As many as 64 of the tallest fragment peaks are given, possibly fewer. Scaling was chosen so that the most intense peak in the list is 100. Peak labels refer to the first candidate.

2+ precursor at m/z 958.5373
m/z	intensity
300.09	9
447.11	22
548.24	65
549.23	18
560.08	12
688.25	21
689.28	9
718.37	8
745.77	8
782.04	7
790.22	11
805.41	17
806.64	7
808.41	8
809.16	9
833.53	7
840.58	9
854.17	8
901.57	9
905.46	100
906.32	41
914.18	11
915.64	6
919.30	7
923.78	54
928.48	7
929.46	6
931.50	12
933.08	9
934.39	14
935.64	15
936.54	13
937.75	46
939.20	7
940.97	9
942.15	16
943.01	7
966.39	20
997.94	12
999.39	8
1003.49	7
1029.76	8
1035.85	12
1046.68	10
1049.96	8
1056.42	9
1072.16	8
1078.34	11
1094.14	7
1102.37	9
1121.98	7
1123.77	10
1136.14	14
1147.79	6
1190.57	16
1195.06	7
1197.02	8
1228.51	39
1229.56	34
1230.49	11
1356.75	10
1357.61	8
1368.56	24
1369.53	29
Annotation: y4 (548.24) | y6 (718.37) | y7 (805.41) | y11 (1228.51) | y12 (1356.75) | y14^2 (809.16) | b2 (300.09) | b3 (447.11) | b4 (560.08) | b5 (688.25) | b12 (1368.56) | y9-H2O (999.39) | y4 M+1 (549.23) | b5 M+1 (689.28) | y11 M+1 (1229.56) | y12 M+1 (1357.61)
Sequences that fit:
1. (cam)-LEFIQPNVISGIPIYR (0.40)
2. other (0.60)
Precursor neutral mass: 1915.060 Da

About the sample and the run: Experimental condition: material: liver. Proteolysis was carried out with trypsin. Ions fragmented via CID. Fragment tolerance: 0.5 m/z.